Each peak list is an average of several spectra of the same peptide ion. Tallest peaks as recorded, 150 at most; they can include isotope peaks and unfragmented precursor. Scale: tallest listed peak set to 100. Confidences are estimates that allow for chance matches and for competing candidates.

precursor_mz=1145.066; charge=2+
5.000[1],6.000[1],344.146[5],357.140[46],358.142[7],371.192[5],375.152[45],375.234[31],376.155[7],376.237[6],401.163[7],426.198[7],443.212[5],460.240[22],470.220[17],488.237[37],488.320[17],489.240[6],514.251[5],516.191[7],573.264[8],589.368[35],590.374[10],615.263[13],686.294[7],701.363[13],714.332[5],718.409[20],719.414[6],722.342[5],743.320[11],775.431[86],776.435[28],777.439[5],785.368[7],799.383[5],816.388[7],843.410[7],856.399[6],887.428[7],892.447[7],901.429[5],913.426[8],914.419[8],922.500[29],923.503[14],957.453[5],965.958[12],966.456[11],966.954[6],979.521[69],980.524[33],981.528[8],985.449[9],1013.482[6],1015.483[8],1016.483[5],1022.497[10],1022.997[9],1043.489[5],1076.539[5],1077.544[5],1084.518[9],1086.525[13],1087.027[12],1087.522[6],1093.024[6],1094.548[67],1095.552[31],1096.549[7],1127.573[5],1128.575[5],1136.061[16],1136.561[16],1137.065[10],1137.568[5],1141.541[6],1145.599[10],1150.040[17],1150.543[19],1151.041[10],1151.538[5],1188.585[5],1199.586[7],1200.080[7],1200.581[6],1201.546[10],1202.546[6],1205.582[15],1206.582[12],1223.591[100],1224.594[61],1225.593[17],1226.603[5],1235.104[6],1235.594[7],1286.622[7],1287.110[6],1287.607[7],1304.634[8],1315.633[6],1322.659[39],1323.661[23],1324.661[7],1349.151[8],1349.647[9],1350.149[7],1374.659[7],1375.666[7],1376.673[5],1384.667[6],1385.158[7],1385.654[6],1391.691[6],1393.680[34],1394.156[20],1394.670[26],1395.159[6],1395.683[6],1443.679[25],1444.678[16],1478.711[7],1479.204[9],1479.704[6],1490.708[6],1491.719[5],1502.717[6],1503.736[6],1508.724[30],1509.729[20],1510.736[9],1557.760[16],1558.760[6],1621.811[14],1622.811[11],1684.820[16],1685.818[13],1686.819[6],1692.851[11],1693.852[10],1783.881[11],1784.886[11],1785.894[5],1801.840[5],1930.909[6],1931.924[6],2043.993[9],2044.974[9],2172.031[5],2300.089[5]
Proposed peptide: SESAIPAEQFKN(deam)AQGELEIQV (98%)
Elemental formula: C99H157N25O37
Share of listed intensity explained: 25%
Organism: Escherichia coli
Stretches of unproven order: S1-A4, P6-E8, F10-K11, N12-A13, G15-L17
Fragment annotation:
ion	m/z
b4-H2O	357.140
b4-H2O isotope	358.142
int EIQ	371.192
b4	375.152
b4 isotope	376.155
int PAEQ	426.198
a5	460.240
b5-H2O	470.220
b5	488.237
b5 isotope	489.240
int PAEQF	573.264
int PAEQFK	701.363
b8	785.368
b17 2+	901.429
b9	913.426
b9 isotope	914.419
b18-NH3 2+	957.453
b18 2+	965.958
b18 2+ isotope	966.456
b18 2+ 2nd isotope	966.954
b19-H2O 2+	1013.482
b19 2+	1022.497
b19 2+ isotope	1022.997
y10-NH3	1084.518
b20 2+	1086.525
b20 2+ isotope	1087.027
b20 2+ 2nd isotope	1087.522
y20-NH3 2+	1093.024
prec-H2O 2+	1136.061
prec-H2O 2+ isotope	1136.561
prec-H2O 2+ 2nd isotope	1137.065
prec-H2O 2+ 3rd isotope	1137.568
b11	1188.585
b13	1374.659
b13 isotope	1375.666
b13 2nd isotope	1376.673
b14	1502.717
b14 isotope	1503.736
b17-H2O	1783.881
b17-H2O isotope	1784.886
b17-H2O 2nd isotope	1785.894
b17	1801.840
b18	1930.909
b18 isotope	1931.924
b19	2043.993
b19 isotope	2044.974
b20	2172.031

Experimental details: The material is from Escherichia coli. Tandem mass spectra were obtained by HCD.